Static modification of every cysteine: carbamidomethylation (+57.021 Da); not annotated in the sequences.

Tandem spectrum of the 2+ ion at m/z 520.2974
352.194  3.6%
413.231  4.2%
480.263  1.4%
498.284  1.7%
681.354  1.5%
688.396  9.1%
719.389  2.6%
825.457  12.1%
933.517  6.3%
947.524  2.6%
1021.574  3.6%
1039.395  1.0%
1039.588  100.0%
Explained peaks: 688.396 [y5]; 825.457 [y6 +H]; 413.231 [y6²⁺]; 352.194 [b3 +TLH]; 681.354 [b5 +K[hydroxyisobutyryl]D]; 1039.588 [precursor]
Suggested sequence: TLHK[hydroxyisobutyryl]DIAR
ID confidence: 0.40
Other contenders: another sequence or form (prob. 0.60)
Neutral mass: 1038.580 Da

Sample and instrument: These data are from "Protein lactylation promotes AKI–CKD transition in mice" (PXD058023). Material from Mus musculus was analysed. Experimental condition: material: kidney. The peptides result from digestion with trypsin. Spectra from timsTOF Pro. Charge deconvolution was applied to those fragments whose charge was readable.